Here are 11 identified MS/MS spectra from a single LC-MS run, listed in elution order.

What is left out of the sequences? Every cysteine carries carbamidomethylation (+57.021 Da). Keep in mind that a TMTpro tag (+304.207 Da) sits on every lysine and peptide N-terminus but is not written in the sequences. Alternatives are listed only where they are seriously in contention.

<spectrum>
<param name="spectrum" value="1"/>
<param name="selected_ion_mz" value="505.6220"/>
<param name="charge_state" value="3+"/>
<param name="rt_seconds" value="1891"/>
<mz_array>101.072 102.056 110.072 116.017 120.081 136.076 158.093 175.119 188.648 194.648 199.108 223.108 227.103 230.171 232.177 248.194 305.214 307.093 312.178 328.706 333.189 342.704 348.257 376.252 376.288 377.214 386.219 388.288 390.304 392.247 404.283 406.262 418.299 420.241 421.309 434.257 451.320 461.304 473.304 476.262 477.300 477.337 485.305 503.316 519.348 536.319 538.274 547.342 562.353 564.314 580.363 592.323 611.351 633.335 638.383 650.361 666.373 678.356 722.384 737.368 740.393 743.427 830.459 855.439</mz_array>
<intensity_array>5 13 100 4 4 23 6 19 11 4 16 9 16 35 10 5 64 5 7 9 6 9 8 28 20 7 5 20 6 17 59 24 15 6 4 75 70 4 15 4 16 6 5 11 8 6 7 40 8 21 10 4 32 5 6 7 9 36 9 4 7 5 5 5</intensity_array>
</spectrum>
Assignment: ELHSYEK via the M+1 peak
ID confidence: almost certain, 99%
Measured neutral mass: 1513.844 Da (M+1 peak)
Ions assigned: 102.056 [immonium E], 110.072 [immonium H], 136.076 [immonium Y], 305.214 [whole tag], 342.704 [b3++], 377.214 [b4-H2O++], 386.219 [b4++], 406.262 [a1+], 434.257 [b1+], 451.320 [y1+], 519.348 [a2+], 547.342 [b2+], 562.353 [y2-H2O+], 580.363 [y2+], 743.427 [y3+], 830.459 [y4+]

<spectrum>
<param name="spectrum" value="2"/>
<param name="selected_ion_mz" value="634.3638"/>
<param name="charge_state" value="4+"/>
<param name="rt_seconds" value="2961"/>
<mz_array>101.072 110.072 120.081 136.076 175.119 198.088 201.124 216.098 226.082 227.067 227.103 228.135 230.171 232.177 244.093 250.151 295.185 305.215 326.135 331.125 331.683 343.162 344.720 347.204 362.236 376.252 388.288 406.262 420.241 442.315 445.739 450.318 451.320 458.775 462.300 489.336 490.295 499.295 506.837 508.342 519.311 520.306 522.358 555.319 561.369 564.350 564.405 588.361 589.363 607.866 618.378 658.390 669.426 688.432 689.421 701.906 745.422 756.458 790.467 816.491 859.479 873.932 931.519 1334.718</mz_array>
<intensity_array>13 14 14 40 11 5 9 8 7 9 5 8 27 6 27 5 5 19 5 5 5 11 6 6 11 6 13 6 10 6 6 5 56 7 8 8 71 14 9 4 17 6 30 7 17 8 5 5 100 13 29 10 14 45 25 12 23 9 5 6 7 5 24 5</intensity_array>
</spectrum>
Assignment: GQVVQDISSTSDEKK via the M+1 peak
ID confidence: almost certain, 99%
Measured neutral mass: 2533.426 Da (M+1 peak)
Ions assigned: 101.072 [immonium Q], 201.124 [int. IS], 216.098 [int. QD-CO], 228.135 [int. QV], 244.093 [int. QD], 305.215 [whole tag], 343.162 [int. VQD], 362.236 [b1+], 442.315 [y2++], 451.320 [y1+], 462.300 [a2+], 490.295 [b2+], 506.837 [y3++], 561.369 [a3+], 564.350 [y4++], 589.363 [b3+], 607.866 [y5++], 658.390 [y6++], 688.432 [b4+], 701.906 [y7++], 745.422 [y8++], 816.491 [b5+], 859.479 [y10++], 931.519 [b6+]

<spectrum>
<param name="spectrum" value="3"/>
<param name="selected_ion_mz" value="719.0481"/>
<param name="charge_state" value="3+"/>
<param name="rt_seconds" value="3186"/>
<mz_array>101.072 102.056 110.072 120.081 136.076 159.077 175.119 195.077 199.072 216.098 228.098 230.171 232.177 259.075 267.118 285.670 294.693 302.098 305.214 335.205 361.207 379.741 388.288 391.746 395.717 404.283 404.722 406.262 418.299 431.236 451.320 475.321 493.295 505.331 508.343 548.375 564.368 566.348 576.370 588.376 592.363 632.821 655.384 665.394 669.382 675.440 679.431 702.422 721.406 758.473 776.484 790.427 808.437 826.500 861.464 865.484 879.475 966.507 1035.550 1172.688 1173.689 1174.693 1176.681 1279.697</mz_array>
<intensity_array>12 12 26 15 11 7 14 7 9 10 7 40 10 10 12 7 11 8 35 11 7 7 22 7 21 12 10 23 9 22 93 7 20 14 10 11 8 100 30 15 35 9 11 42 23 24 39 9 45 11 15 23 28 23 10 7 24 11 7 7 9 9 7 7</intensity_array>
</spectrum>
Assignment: TSVESASSQM[Oxidation]FIDK via the M+1 peak
ID confidence: almost certain, 99%
Measured neutral mass: 2154.122 Da (M+1 peak)
Ions assigned: 101.072 [immonium Q], 102.056 [immonium E], 120.081 [immonium F], 159.077 [int. SA], 216.098 [int. SQ], 305.214 [whole tag], 406.262 [b1+], 451.320 [y1+], 493.295 [b2+], 564.368 [a3+], 566.348 [y2+], 592.363 [b3+], 679.431 [y3+], 721.406 [b4+], 790.427 [b5-H2O+], 808.437 [b5+], 826.500 [y4+], 861.464 [b6-H2O+], 879.475 [b6+], 966.507 [b7+]

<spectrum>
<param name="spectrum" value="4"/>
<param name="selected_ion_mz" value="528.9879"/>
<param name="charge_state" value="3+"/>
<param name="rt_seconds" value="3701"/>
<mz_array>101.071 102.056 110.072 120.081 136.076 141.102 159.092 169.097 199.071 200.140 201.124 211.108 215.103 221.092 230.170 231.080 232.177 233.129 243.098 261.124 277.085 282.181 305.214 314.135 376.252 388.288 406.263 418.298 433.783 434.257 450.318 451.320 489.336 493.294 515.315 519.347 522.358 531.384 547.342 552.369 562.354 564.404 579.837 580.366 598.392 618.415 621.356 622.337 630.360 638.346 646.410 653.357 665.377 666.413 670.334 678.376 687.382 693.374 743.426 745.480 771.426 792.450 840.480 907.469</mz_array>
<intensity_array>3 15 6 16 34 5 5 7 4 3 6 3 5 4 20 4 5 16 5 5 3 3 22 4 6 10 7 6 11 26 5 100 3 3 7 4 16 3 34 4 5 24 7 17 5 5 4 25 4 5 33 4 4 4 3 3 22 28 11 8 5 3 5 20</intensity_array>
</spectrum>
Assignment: TSEAVDILK via the M+1 peak
ID confidence: almost certain, 99%
Measured neutral mass: 1583.942 Da (M+1 peak)
Ions assigned: 102.056 [immonium E], 305.214 [whole tag], 406.263 [b1+], 451.320 [y1+], 493.294 [b2+], 564.404 [y2+], 622.337 [b3+], 665.377 [a4+], 693.374 [b4+], 792.450 [b5+], 907.469 [b6+]

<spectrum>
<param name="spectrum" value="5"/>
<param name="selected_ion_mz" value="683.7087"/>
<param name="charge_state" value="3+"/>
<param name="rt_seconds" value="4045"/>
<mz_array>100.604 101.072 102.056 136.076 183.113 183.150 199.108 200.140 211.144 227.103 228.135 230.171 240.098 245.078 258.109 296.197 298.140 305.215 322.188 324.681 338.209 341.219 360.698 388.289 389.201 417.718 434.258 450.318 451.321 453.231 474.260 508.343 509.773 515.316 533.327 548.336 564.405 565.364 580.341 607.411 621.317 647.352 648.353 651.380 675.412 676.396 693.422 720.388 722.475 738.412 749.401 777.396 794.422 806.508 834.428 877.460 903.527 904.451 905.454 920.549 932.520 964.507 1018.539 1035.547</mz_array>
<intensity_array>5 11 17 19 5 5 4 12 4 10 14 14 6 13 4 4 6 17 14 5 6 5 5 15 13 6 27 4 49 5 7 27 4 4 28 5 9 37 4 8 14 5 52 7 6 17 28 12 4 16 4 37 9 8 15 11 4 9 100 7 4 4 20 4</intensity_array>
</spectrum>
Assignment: DSNVNLEMAYVGK via the M+1 peak
ID confidence: highly likely, 90%
Measured neutral mass: 2048.104 Da (M+1 peak)
Ions assigned: 102.056 [immonium E], 136.076 [immonium Y], 305.215 [whole tag], 451.321 [y1+], 508.343 [y2+], 607.411 [y3+], 621.317 [b3+], 720.388 [b4+], 834.428 [b5+]
Probable co-eluting peptide: FQASPEAYESAIK (3+, m/z 683.71): 564.405 [y2+], 580.341 [b2+], 651.380 [b3+], 722.475 [y4+], 738.412 [b4+], 964.507 [b6+], 1035.547 [b7+]

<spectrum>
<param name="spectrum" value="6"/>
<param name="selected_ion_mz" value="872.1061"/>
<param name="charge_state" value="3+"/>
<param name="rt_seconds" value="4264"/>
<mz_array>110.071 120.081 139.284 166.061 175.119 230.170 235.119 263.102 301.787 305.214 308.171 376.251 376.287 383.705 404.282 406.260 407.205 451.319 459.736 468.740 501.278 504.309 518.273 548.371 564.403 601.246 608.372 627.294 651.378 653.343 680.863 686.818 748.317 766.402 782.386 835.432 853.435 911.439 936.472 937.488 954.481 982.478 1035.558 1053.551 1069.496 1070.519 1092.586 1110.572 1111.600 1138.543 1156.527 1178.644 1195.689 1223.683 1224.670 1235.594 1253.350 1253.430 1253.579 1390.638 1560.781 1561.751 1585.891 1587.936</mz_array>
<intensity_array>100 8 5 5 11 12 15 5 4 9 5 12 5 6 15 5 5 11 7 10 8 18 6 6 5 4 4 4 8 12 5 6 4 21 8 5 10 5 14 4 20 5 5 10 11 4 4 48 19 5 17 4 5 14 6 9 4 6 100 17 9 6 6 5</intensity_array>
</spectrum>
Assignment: AQFDSTVGIHPSSAEEFVTMR via the M+1 peak
ID confidence: almost certain, 99%
Measured neutral mass: 2613.296 Da (M+1 peak)
Ions assigned: 110.071 [immonium H], 120.081 [immonium F], 175.119 [y1+], 235.119 [int. HP], 263.102 [int. FD], 305.214 [whole tag], 308.171 [int. GIH], 376.251 [b1+], 407.205 [y3+], 504.309 [b2+], 601.246 [int. PSSAEE], 627.294 [y11++], 651.378 [b3+], 653.343 [y5+], 680.863 [b10++], 686.818 [y12-H2O++], 766.402 [b4+], 782.386 [y6+], 835.432 [b5-H2O+], 853.435 [b5+], 936.472 [b6-H2O+], 954.481 [b6+], 1053.551 [b7+], 1069.496 [y9+], 1110.572 [b8+], 1156.527 [y10+], 1253.579 [y11+], 1390.638 [y12+]

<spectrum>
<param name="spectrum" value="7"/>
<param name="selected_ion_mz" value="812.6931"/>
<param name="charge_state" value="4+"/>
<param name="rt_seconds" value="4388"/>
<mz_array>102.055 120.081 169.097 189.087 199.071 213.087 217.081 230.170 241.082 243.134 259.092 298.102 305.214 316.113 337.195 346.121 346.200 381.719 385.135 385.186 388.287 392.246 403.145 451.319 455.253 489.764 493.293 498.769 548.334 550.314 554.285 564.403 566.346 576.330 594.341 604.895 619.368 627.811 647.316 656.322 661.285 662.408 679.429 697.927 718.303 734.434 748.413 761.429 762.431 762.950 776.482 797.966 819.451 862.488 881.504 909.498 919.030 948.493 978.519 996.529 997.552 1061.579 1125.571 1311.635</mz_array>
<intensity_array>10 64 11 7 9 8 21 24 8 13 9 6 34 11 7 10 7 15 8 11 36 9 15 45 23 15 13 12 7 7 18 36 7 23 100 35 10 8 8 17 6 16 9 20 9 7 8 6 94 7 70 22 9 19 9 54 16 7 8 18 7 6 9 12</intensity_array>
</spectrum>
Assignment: STTPAFSEEGVLEAEADKPDIK via the M+1 peak
ID confidence: almost certain, 99%
Measured neutral mass: 3246.743 Da (M+1 peak)
Ions assigned: 102.055 [immonium E], 120.081 [immonium F], 169.097 [int. PA], 189.087 [int. SE-CO], 199.071 [int. SE-H2O], 213.087 [int. PD], 217.081 [int. SE], 241.082 [int. EE-H2O], 243.134 [int. LE], 259.092 [int. EE], 298.102 [int. EEG-H2O], 305.214 [whole tag], 316.113 [int. EEG], 346.121 [int. SEE], 392.246 [b1+], 403.145 [int. SEEG], 451.319 [y1+], 493.293 [b2+], 548.334 [int. DK], 564.403 [y2+], 566.346 [a3+], 576.330 [b3-H2O+], 594.341 [b3+], 604.895 [y5++], 619.368 [int. ADK], 661.285 [int. PAFSEE], 662.408 [y6++], 679.429 [y3+], 697.927 [y7++], 734.434 [a5+], 748.413 [int. EADK], 762.431 [b5+], 776.482 [y4+], 797.966 [y9++], 862.488 [y10++], 881.504 [a6+], 909.498 [b6+], 919.030 [y11++], 978.519 [b7-H2O+], 996.529 [b7+], 1125.571 [b8+], 1311.635 [b10+]

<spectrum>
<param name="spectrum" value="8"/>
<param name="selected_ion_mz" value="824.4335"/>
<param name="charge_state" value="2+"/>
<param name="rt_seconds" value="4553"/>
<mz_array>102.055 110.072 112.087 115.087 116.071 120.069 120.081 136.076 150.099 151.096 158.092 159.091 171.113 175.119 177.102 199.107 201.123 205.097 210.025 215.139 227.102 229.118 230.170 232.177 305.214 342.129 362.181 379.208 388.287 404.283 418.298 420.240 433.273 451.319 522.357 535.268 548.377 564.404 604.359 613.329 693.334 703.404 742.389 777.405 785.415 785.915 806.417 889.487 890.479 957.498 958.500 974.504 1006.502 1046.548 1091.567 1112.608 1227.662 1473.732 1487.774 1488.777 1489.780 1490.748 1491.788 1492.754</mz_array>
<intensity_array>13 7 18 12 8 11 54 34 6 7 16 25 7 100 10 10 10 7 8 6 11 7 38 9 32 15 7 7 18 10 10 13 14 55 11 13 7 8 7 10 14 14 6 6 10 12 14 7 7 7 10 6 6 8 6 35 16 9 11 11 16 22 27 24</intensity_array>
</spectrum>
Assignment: DDGTLVSYIGFR via the M+1 peak
ID confidence: highly likely, 90%
Measured neutral mass: 1646.852 Da (M+1 peak)
Ions assigned: 112.087 [immonium R-NH3], 120.081 [immonium F], 136.076 [immonium Y], 158.092 [y1-NH3+], 175.119 [y1+], 305.214 [whole tag], 362.181 [y3-NH3+], 379.208 [y3+], 420.240 [b1+], 535.268 [b2+], 693.334 [b4+], 742.389 [y6+], 806.417 [b5+], 974.504 [b7-H2O+], 1112.608 [y10+]

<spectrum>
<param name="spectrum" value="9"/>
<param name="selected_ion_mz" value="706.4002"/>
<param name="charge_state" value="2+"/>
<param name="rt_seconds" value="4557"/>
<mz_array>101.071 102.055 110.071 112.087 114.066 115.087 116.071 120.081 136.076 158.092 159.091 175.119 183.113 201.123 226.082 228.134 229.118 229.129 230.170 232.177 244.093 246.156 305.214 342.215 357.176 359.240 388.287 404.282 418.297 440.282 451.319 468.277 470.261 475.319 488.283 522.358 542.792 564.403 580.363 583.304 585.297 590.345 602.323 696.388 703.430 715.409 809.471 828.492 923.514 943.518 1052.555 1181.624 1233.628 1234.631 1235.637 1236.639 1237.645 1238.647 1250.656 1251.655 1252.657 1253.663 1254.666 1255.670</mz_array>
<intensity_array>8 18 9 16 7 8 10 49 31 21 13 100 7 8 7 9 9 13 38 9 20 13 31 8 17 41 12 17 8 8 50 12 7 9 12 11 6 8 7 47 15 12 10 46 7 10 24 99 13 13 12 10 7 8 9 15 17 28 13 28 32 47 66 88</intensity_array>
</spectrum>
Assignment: YDLLNELAR via the M+1 peak
ID confidence: almost certain, 99%
Measured neutral mass: 1410.786 Da (M+1 peak)
Ions assigned: 102.055 [immonium E], 112.087 [immonium R-NH3], 136.076 [immonium Y], 158.092 [y1-NH3+], 175.119 [y1+], 201.123 [int. DL-CO], 226.082 [int. NE-H2O], 228.134 [int. LN], 229.118 [int. DL], 229.129 [y2-NH3+], 244.093 [int. NE], 246.156 [y2+], 305.214 [whole tag], 342.215 [y3-NH3+], 357.176 [int. LNE], 359.240 [y3+], 440.282 [a1+], 468.277 [b1+], 470.261 [int. LLNE], 488.283 [y4+], 583.304 [b2+], 585.297 [y5-NH3+], 602.323 [y5+], 696.388 [b3+], 715.409 [y6+], 809.471 [b4+], 828.492 [y7+], 923.514 [b5+], 943.518 [y8+], 1052.555 [b6+]

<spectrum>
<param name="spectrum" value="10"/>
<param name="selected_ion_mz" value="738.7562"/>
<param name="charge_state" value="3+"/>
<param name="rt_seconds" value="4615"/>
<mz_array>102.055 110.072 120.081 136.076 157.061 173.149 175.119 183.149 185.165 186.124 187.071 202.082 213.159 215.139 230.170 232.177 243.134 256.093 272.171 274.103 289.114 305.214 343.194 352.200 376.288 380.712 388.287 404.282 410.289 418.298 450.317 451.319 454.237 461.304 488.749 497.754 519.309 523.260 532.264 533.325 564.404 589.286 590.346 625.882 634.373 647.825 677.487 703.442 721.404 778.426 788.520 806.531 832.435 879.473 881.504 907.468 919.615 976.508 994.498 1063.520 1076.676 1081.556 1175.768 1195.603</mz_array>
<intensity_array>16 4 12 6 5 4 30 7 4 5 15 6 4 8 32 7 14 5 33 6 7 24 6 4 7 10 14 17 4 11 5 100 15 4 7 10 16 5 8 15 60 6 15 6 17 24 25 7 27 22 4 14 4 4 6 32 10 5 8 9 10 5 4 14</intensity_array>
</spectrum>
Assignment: LDTSGESSNVLELIK via the M+1 peak
ID confidence: almost certain, 99%
Measured neutral mass: 2213.247 Da (M+1 peak)
Ions assigned: 102.055 [immonium E], 185.165 [int. VL-CO], 187.071 [int. GE], 202.082 [int. SN], 213.159 [int. VL], 215.139 [int. LE-CO], 243.134 [int. LE], 256.093 [int. SGE-H2O], 274.103 [int. SGE], 289.114 [int. SSN], 305.214 [whole tag], 418.298 [b1+], 451.319 [y1+], 533.325 [b2+], 564.404 [y2+], 634.373 [b3+], 677.487 [y3+], 721.404 [b4+], 778.426 [b5+], 788.520 [y4-H2O+], 806.531 [y4+], 879.473 [a6+], 907.468 [b6+], 919.615 [y5+], 994.498 [b7+], 1063.520 [b8-H2O+]

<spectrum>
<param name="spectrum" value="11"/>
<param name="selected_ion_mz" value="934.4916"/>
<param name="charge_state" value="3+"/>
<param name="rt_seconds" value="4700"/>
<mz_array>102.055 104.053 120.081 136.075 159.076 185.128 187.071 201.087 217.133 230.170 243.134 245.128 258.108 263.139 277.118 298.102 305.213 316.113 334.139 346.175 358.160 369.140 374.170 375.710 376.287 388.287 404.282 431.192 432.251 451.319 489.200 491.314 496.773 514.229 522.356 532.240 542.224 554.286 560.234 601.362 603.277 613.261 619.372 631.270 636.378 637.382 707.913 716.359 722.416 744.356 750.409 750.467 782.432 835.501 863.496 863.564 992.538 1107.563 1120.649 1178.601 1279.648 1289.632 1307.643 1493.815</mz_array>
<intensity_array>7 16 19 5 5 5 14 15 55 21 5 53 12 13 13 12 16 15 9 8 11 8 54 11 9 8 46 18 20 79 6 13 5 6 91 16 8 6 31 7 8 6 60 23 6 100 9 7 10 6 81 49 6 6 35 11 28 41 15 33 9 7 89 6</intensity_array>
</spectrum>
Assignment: VSQMIEDAEPFEGEALLDAK via the M+1 peak
ID confidence: almost certain, 99%
Measured neutral mass: 2800.453 Da (M+1 peak)
Ions assigned: 102.055 [immonium E], 104.053 [immonium M], 120.081 [immonium F], 159.076 [int. DA-CO], 185.128 [int. AL], 187.071 [int. DA], 201.087 [int. AE], 217.133 [int. PF-CO], 243.134 [int. IE], 245.128 [int. PF], 258.108 [int. GEA], 277.118 [int. FE], 298.102 [int. EDA-H2O], 305.213 [whole tag], 316.113 [int. EDA], 334.139 [int. FEG], 358.160 [int. IED], 374.170 [int. MIE], 376.287 [a1+], 404.282 [b1+], 431.192 [int. PFEG], 451.319 [y1+], 489.200 [int. MIED], 491.314 [b2+], 522.356 [y2+], 560.234 [int. PFEGE], 601.362 [b3-H2O+], 619.372 [b3+], 631.270 [int. PFEGEA], 637.382 [y3+], 722.416 [a4+], 750.409 [b4+], 750.467 [y4+], 835.501 [a5+], 863.496 [b5+], 992.538 [b6+], 1107.563 [b7+], 1120.649 [y8+], 1178.601 [b8+], 1279.648 [a9+], 1289.632 [b9-H2O+], 1307.643 [b9+], 1493.815 [y11+]

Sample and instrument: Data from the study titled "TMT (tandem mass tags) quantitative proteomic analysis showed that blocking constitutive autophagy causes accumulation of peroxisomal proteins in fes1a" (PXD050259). The sample was sourced from Arabidopsis thaliana. The sample: material: seedlings; medium: MS solid medium. The proteins underwent trypsin digestion. Spectra were acquired by HCD fragmentation; the instrument was Q Exactive HF.